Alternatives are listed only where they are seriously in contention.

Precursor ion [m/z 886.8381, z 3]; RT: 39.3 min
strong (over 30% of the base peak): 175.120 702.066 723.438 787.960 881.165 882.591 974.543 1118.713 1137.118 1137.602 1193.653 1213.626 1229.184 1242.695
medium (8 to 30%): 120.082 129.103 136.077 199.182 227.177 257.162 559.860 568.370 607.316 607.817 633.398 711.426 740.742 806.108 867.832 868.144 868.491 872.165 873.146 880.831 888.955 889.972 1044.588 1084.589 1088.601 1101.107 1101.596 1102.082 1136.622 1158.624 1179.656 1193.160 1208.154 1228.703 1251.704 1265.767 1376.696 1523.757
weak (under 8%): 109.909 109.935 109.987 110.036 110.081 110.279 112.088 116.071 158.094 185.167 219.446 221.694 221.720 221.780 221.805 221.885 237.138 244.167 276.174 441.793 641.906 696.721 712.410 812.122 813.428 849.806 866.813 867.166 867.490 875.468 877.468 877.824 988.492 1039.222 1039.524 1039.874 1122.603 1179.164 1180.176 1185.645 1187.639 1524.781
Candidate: ILVNDRPFEEYFPRPTLLAIVR (confidence 0.99)
Formula: C125H196N32O32 | Mass error: +8.7 ppm | Explained intensity: 62% | Backbone bonds with an ion: 11 of 21 | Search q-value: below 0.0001 | Residues the ladder does not order: V3-R6, P7-E9, P13-R14, P15-L18
Peak labels: 112.088 is R-NH3 immonium; 120.082 is F immonium; 136.077 is Y immonium; 158.094 is y1-NH3; 175.120 is y1; 199.182 is a2; 227.177 is b2; 257.162 is y2-NH3; 441.793 is y8^2; 559.860 is y10-NH3^2; 568.370 is y10^2; 607.316 is b10^2; 607.817 is b10^2+i; 633.398 is y11-NH3^2; 641.906 is y11^2; 711.426 is b6; 723.438 is y12^2; 787.960 is y13^2; 880.831 is parent-H2O^3; 881.165 is parent-NH3^3; 882.591 is y8; 888.955 is b14^2; 974.543 is y16^2; 1084.589 is b9; 1101.107 is b18^2; 1101.596 is y18-NH3^2; 1118.713 is y10-NH3; 1136.622 is b19^2; 1137.118 is b19^2+i; 1158.624 is y19-NH3^2; 1193.160 is b20^2; 1193.653 is b20^2+i; 1208.154 is y20-NH3^2; 1213.626 is b10; 1242.695 is b21^2; 1265.767 is y11-NH3; 1376.696 is b11; 1523.757 is b12

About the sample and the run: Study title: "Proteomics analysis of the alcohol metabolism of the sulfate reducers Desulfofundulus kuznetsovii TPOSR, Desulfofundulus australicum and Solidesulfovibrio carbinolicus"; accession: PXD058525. Proteolytic enzyme: trypsin. Fragmentation was carried out by HCD, with Orbitrap Exploris 480 as the instrument.